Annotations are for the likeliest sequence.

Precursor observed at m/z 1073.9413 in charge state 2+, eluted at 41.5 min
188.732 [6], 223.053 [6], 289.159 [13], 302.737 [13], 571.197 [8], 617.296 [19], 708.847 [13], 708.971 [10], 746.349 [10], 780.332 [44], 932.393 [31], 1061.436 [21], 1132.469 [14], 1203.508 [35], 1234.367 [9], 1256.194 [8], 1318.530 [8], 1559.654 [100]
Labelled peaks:
ion	m/z
y3 +GGR	289.159
y7	617.296
y8 +E	746.349
y10 +GE	932.393
y11 +E	1061.436
y12 +A	1132.469
y13 +A	1203.508
y14 +D	1318.530
y17 +PSG	1559.654
y17²⁺	780.332
b6-NH3	571.197
ID: TANGDEPSGDAAEGEEGAAEGGR
Confidence: 0.90
Could also be: none close
Formula: C82H127N27O41
Calculated mass: 2145.8683 Da
Share of listed intensity explained: 82%
Bond coverage: 9 of 22
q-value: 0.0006
Protein match: C2H2-type domain-containing protein (CHLRE_03g152150v5, A8J2L0)
Residues: 337-359
Organism: Chlamydomonas reinhardtii

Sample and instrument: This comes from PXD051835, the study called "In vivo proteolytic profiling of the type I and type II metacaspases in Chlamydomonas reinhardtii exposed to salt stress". The material is from Chlamydomonas reinhardtii. The study maps in vivo protease substrates of the two metacaspases (type I and type II) of the green alga Chlamydomonas reinhardtii under standard conditions and salt stress. Wild type and each metacaspase mutant were differentially labelled at protein N-termini, mixed 1:1, and N-terminal peptides enriched, giving four mixed samples (two mutants by two conditions). Digestion enzyme: trypsin. Mass spectrometer: Q Exactive HF.